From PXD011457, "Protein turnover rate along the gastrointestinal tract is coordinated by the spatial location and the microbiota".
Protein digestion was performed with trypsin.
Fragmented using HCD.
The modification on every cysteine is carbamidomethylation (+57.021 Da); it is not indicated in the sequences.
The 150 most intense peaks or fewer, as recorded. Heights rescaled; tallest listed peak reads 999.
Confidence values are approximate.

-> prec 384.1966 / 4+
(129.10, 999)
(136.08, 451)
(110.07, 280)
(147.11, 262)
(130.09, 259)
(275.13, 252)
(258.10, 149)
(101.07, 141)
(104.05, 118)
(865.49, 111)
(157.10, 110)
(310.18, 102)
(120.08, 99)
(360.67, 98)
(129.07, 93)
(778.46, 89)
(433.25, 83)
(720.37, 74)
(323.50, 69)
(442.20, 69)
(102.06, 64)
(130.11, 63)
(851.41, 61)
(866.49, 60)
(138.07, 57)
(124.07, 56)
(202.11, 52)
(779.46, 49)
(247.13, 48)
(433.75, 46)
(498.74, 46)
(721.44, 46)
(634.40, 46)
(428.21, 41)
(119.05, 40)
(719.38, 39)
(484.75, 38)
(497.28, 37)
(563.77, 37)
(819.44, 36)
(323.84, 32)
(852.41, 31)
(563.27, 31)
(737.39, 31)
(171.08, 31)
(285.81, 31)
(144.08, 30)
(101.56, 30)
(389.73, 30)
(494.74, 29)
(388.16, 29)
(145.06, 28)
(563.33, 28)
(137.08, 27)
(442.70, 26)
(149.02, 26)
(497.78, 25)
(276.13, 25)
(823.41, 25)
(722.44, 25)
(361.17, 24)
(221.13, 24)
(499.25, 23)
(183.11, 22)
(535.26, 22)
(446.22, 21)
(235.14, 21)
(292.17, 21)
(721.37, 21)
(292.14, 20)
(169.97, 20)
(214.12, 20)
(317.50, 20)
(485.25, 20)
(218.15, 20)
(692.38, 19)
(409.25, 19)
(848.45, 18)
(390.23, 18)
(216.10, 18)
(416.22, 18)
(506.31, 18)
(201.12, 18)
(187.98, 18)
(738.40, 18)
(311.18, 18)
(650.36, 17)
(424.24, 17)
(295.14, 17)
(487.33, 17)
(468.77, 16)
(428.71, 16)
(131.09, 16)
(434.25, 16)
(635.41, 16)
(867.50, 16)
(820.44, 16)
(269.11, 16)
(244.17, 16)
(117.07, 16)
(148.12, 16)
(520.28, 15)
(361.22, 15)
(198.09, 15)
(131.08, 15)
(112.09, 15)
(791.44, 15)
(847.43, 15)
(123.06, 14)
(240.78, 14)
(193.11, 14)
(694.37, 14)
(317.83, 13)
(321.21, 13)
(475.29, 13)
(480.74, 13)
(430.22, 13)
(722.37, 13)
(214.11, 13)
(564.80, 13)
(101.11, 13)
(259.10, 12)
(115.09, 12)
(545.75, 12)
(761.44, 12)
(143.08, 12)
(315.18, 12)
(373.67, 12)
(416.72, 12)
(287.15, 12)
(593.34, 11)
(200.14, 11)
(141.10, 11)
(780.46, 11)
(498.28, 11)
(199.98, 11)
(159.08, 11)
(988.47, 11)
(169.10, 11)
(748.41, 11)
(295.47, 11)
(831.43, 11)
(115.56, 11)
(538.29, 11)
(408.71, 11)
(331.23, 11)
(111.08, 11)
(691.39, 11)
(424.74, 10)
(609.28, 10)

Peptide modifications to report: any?
No modification to report.

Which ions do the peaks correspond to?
{"129.10": "y1-H2O", "136.08": "imm Y", "110.07": "imm H", "147.11": "y1", "130.09": "y1-NH3", "275.13": "b2", "104.05": "imm M", "310.18": "y2", "360.67": "b6^2", "442.20": "b7^2", "102.06": "imm E", "130.11": "y1-H2O M+1", "138.07": "b2^2", "247.13": "a2", "498.74": "b8^2", "563.77": "b9^2 M+1", "563.27": "b9^2", "388.16": "b3-H2O", "137.08": "imm Y M+1", "442.70": "b7^2 M+1", "276.13": "b2 M+1", "361.17": "b6^2 M+1", "499.25": "b8^2 M+1", "446.22": "MGTR internal", "292.17": "y2-H2O", "409.25": "y3", "311.18": "y2 M+1", "295.14": "b7^3", "131.09": "y1-NH3 M+1", "148.12": "y1 M+1", "520.28": "y4-H2O", "112.09": "imm R-NH3", "240.78": "b6^3", "564.80": "y9^2", "101.11": "imm K", "315.18": "GTR internal", "295.47": "b7^3 M+1", "538.29": "y4", "111.08": "imm H M+1"}

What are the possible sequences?
* HHMGTRYIEVYK, 0.99
Looks chimeric with: GVGASGSFRLAK, charge 3, m/z 383.88; its peaks: b2 157.10, b3 214.12, y2 218.15, y3 331.23, y4 487.33, y5 634.40, y6 721.44, y7 778.46, y8 865.49